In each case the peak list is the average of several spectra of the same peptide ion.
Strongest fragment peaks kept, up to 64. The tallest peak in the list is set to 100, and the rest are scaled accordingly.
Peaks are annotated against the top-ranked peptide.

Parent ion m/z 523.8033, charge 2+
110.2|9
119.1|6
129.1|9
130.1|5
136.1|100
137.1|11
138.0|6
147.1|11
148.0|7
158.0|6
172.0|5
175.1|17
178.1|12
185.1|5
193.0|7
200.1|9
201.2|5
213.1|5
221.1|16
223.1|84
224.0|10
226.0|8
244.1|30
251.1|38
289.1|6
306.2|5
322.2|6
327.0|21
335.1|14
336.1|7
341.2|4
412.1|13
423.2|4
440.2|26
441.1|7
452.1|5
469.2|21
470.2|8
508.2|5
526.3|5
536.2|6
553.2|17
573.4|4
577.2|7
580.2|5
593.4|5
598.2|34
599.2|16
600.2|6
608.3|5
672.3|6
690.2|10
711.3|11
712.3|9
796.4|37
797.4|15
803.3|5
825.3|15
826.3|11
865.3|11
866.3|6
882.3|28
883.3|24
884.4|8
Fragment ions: y1 (147.1), y2 (244.1), y7 (796.4), b2 (251.1), b5 (577.2), b6 (690.2), b7 (803.3), y1-H2O (129.1), y2-H2O (226.0), b6-H2O (672.3), b8-H2O (882.3), a2 (223.1), y7 M+1 (797.4)
Top candidate: HIPDNLLPK [98%]
Modifications: none
Calculated mass: 1045.5920 Da
Matched intensity: 33%
Cleavages seen: 5 of 8
Residues the ladder does not order: H1-I2, P3-N5

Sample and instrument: Material from Zea mays was analysed. Peptide fragmentation: HCD. Fragments were measured at unit resolution, so match them within 0.5 m/z.